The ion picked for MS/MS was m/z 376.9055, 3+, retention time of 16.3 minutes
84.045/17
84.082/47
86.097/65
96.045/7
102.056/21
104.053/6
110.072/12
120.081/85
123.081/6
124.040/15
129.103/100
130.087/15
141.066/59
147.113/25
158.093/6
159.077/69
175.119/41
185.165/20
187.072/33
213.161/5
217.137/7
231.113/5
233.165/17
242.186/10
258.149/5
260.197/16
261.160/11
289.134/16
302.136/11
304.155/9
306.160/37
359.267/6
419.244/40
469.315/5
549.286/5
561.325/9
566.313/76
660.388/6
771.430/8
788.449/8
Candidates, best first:
1) VLKQVSDVLK (99%)
Modified residues: none
Elemental formula: C51H93N13O15
Mass error: +2.9 ppm
Cleavages seen: 7 of 9
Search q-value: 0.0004
From protein: OmpA-like domain-containing protein (NITMOv2_2507, A0A0K2GD97)
Location: 406-415
Observed mass: 1127.695 Da
Stretches of unproven order: V1-L2, S6-D7
Identified fragments: 129.10 is y1-H2O; 86.10 is imm L/I; 84.08 is imm K-NH3; 147.11 is y1; 185.17 is a2; 84.05 is imm Q-NH3; 260.20 is y2; 130.09 is y1-NH3; 242.19 is y2-H2O; 561.33 is y5; 788.45 is y7; 771.43 is y7-NH3; 359.27 is y3; 660.39 is y6; 213.16 is b2; 469.32 is b4

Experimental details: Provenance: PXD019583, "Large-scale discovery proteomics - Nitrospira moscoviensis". Sample species: Nitrospira moscoviensis. Experimental condition: strain: M-1; genome: NZ_CP011801.1; material: cells; medium: NOB mineral salts medium with nitrite; setting: membrane bioreactor, steady state; extract: membrane protein fraction (DDM solubilised). Protease used: trypsin. Instrument | Q Exactive.